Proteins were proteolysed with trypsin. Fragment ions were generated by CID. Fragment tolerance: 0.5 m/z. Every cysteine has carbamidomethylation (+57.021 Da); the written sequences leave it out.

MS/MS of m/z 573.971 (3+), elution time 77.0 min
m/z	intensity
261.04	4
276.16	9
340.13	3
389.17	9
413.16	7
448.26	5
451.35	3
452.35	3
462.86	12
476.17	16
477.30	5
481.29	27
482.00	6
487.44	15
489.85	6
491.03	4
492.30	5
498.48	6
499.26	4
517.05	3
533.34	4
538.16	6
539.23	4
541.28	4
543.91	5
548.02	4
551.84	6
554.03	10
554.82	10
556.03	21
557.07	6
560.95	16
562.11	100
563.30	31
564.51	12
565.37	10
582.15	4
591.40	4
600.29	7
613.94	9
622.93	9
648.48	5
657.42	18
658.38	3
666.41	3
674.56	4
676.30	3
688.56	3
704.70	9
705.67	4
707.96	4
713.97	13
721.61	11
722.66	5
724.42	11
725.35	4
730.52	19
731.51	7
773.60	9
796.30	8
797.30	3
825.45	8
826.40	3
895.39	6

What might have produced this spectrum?
EMPLEPVVTFTSLTR (confidence 99%)

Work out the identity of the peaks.
261.04 -> b2, 276.16 -> y2, 340.13 -> b3-H2O, 389.17 -> y3, 413.16 -> y7++, 462.86 -> y8++, 476.17 -> y4, 477.30 -> y4 isotope, 560.95 -> y10++, 600.29 -> b5, 613.94 -> b11-H2O++, 622.93 -> b11++, 657.42 -> b12-H2O++, 713.97 -> b13-H2O++, 721.61 -> y13-H2O++, 724.42 -> y6, 725.35 -> y6 isotope, 730.52 -> y13++, 773.60 -> b14++, 796.30 -> b7 or y14++, 825.45 -> y7, 826.40 -> y7 isotope, 895.39 -> b8

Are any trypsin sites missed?
None present.